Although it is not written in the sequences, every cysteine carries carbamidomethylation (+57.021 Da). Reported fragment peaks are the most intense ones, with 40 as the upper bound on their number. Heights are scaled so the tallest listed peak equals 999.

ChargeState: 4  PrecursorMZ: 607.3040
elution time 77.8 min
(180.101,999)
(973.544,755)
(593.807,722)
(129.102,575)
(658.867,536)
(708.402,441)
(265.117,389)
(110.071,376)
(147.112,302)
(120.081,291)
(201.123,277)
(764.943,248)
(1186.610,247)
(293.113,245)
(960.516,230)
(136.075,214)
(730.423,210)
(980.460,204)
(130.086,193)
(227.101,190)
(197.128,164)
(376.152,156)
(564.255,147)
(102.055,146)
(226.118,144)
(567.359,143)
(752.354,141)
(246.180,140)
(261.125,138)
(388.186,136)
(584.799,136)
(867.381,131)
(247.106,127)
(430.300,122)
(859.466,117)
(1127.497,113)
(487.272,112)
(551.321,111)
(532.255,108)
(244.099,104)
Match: LM(ox)DIDSEHLGIPETEYHAIVK
Confidence in the match: 99%
Modifications: oxidation on M2
Calculated mass: 2425.1835 Da
Precursor mass error: +1.4 ppm
Share of listed intensity explained: 45%
Bonds covered: 11 of 20
From protein: DNA sliding clamp PCNA (AXG93_1823s1010, A0A176VWJ6)
Species: Marchantia polymorpha
Peak assignments:
(180.101,999) n/a
(973.544,755) n/a
(593.807,722) y10^2
(129.102,575) y1-H2O
(658.867,536) n/a
(708.402,441) n/a
(265.117,389) n/a
(110.071,376) Imm-H
(147.112,302) y1
(120.081,291) n/a
(201.123,277) n/a
(764.943,248) n/a
(1186.610,247) y10
(293.113,245) n/a
(960.516,230) y8
(136.075,214) Imm-Y
(730.423,210) y6
(980.460,204) n/a
(130.086,193) y1-NH3
(227.101,190) n/a
(197.128,164) b2-CH4SO
(376.152,156) b3
(564.255,147) b10^2
(102.055,146) Imm-E
(226.118,144) n/a
(567.359,143) y5
(752.354,141) n/a
(246.180,140) y2
(261.125,138) b2
(388.186,136) n/a
(584.799,136) y10-H2O^2
(867.381,131) n/a
(247.106,127) n/a
(430.300,122) y4
(859.466,117) y7
(1127.497,113) b10
(487.272,112) n/a
(551.321,111) n/a
(532.255,108) n/a
(244.099,104) n/a

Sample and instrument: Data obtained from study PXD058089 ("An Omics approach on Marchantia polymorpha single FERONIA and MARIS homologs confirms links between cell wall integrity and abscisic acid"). This sample is of Marchantia polymorpha origin. Sample conditions: run type: fraction series; material: thallus with rhizoids; pooled conditions: Tak-1, Tak-2, Mpfer-1, Mpmri-1; extract: strong cation exchange fractionation; fraction: SCX fraction 8. The protein sample was treated with trypsin for digestion. Note that the data were acquired on Q Exactive Plus with HCD fragmentation.